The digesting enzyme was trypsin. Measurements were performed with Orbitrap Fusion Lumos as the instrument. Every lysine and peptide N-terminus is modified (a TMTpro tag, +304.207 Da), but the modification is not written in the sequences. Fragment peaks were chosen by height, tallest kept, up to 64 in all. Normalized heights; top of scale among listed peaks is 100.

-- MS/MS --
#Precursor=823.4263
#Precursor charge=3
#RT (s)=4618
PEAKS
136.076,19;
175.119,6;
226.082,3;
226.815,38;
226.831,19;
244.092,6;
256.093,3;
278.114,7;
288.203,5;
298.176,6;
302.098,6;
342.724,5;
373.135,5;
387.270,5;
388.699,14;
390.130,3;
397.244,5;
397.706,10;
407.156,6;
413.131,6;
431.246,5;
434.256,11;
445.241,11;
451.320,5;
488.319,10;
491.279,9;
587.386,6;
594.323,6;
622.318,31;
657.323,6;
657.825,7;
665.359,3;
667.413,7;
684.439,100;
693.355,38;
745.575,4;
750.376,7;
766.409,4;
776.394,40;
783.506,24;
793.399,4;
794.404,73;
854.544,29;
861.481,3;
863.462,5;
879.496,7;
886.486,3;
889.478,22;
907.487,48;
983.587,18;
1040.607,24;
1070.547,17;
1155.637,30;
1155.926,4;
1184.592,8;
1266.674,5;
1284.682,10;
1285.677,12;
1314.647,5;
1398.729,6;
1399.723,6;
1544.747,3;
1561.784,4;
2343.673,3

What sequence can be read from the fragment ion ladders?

Precursor m/z 823.4263, charge 3+, neutral mass 2467.257 Da.

y series (read from the C-terminus; start 19.018, water plus a proton):
y1 175.119: +156.101 = R
y2 288.203: +113.084 = L/I
y3 387.270: +99.067 = V
y4 488.319: +101.049 = T
y5 587.386: +99.067 = V
y6 684.439: +97.053 = P
y7 783.506: +99.067 = V
y8 854.544: +71.038 = A
y9 983.587: +129.043 = E
y10 1040.607: +57.020 = G
y11 1155.637: +115.030 = possibly D
y12 1284.682: +129.045 = E
y13 1398.729: +114.047 = N
y14 1561.784: +163.055 = Y
Last y -> MH+ (whole peptide): 906.48 = residues left unassigned

b series from the N-terminal end, starting value H+ (1.007):
b1 434.256: +433.249 = E with the terminal +304.21
b2 491.279: +57.023 = G
b3 622.318: +131.039 = M
b4 693.355: +71.037 = A
b5 794.404: +101.049 = T
b6 907.487: +113.083 = L/I
b7 1070.547: +163.060 = Y
b8 1184.592: +114.045 = N

From these steps alone: EGMATLYNE{115.030}GEAVPVTVLR. L is written for L/I.

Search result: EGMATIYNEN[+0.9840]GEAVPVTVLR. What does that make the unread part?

115.030 = N[+0.9840] (calculated 115.027)
The peptide's calculated mass is 2467.259 Da.

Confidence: 99%
Identified fragments: 136.076 immonium Y, 175.119 y1, 226.082 int(NE-H2O), 244.092 int(NE), 278.114 int(YN), 288.203 y2, 298.176 int(PVT), 302.098 int(EN[+0.9840]G), 342.724 y6 2+, 373.135 int(N[+0.9840]GEA), 387.270 y3, 397.244 int(VPVT), 407.156 int(YNE), 434.256 b1, 488.319 y4, 491.279 b2, 587.386 y5, 594.323 a3, 622.318 b3, 665.359 a4, 667.413 y6-NH3, 684.439 y6, 693.355 b4, 766.409 a5, 776.394 b5-H2O, 783.506 y7, 794.404 b5, 854.544 y8, 879.496 a6, 889.478 b6-H2O, 907.487 b6, 983.587 y9, 1040.607 y10, 1070.547 b7, 1155.637 y11, 1184.592 b8, 1266.674 y12-H2O, 1284.682 y12, 1285.677 y12 iso1, 1398.729 y13, 1399.723 y13 iso1, 1544.747 y14-NH3, 1561.784 y14